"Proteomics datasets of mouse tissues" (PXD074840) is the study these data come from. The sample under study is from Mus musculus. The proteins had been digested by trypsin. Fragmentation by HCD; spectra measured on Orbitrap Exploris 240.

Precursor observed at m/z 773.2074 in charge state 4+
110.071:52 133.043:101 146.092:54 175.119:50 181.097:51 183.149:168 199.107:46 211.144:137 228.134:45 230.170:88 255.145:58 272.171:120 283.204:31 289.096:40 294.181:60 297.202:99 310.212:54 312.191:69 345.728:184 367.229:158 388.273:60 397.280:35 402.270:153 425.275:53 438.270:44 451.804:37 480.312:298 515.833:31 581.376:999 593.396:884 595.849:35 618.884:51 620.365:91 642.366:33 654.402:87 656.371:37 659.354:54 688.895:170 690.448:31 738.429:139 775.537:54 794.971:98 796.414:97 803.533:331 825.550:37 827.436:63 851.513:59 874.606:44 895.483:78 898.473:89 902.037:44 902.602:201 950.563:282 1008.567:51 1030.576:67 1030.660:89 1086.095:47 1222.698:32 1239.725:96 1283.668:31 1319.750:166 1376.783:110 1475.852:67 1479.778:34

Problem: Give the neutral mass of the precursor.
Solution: The expression (m/z − 1.00728) × 4 evaluates to 3088.800 Da.

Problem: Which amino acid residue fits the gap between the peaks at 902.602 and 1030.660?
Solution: Between the peaks lies a gap of 128.058, matching glutamine (Q), for which the residue mass is 128.059.

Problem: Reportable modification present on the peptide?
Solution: Yes, modified as follows: a TMT 6/10/11-plex tag on the N-terminus, carbamidomethylation on C8 and a TMT 6/10/11-plex tag on K17.

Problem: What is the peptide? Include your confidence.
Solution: [TMT6plex]-HLLPLVQC[Carbamidomethyl]PTLIVHGEK[TMT6plex]DPLVPR 0.99

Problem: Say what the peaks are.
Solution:
175.119 → y1
272.171 → y2
581.376 → y5
1239.725 → y9
620.365 → y9 2+
1376.783 → y10
688.895 → y10 2+
1475.852 → y11
738.429 → y11 2+
794.971 → y12 2+
851.513 → y13 2+
902.037 → y14 2+
950.563 → y15 2+
1030.576 → y16 2+
367.229 → b1
480.312 → b2
593.396 → b3
297.202 → b3 2+
690.448 → b4
345.728 → b4 2+
803.533 → b5
402.270 → b5 2+
902.602 → b6
451.804 → b6 2+
1030.660 → b7
515.833 → b7 2+
595.849 → b8 2+
255.145 → y2-NH3
1222.698 → y9-NH3
1086.095 → y17-NH3 2+
775.537 → a5
874.606 → a6
181.097 → internal PT-H2O
183.149 → internal LP-CO
199.107 → internal PT
211.144 → internal LP
228.134 → internal VQ
289.096 → internal QC[Carbamidomethyl]
294.181 → internal PTL-H2O
310.212 → internal PLV
312.191 → internal PTL
425.275 → internal PTLI
438.270 → internal PLVQ
659.354 → internal GEK[TMT6plex]D
110.071 → imm H
133.043 → imm C(cam)
230.170 → tag ion

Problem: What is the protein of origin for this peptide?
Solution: Serine hydrolase BPHL (Bphl, Q8R164), residues 227 to 249.

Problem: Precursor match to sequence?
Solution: The mass error is +0.5 ppm, as the calculated m/z is 773.2070.

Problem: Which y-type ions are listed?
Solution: y1, y2, y5, y9, y10, y11, y12, y13, y14, y15 and y16.